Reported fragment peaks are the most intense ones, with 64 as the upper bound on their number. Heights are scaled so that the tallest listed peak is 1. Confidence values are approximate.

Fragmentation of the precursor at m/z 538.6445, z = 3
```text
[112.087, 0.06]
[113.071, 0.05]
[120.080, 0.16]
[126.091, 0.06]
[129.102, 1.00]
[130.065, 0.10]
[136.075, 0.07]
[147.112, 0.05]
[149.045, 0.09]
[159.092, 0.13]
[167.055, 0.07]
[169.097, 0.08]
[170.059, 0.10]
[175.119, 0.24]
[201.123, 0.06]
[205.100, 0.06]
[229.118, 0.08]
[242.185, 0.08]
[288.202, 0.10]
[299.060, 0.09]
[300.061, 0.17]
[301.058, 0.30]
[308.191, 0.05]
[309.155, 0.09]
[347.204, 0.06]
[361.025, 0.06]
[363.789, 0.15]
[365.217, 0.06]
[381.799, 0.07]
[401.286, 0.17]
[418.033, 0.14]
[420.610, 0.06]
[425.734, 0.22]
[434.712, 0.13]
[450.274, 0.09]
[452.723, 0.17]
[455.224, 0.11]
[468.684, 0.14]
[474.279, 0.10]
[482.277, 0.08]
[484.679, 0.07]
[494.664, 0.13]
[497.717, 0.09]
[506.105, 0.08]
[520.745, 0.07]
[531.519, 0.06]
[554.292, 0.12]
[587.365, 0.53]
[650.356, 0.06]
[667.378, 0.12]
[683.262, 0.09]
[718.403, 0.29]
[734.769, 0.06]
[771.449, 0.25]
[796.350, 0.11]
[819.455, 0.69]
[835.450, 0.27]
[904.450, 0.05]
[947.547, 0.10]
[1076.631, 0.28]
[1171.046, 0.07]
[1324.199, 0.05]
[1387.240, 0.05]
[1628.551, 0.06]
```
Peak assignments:
immonium R-NH3	112.087
a1	113.071
immonium W	159.092
y1	175.119
y2	288.202
b3-NH3	309.155
y3	401.286
b4	455.224
y7²⁺	474.279
b5	554.292
y4	587.365
b6-NH3	650.356
b6	667.378
y5	718.403
y6	819.455
y7	947.547
Possible identities:
* [+26.0157]-NGKEVLKTMWLLR: moderate
Neutral mass: 1612.912 Da

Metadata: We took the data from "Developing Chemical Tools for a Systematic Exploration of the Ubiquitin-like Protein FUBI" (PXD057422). The sample comes from Homo sapiens. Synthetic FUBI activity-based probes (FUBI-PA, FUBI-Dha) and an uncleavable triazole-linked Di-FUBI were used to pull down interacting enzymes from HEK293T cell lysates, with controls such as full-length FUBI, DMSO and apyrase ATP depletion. Conditions of this sample: strain: HEK293T; material: cell lysate pulldown; extract: neutravidin affinity pulldown. Enzyme: trypsin. Acquisition instrument: Orbitrap Exploris 480. Processing: isotope clusters collapsed and converted to charge 1; other peaks left as measured.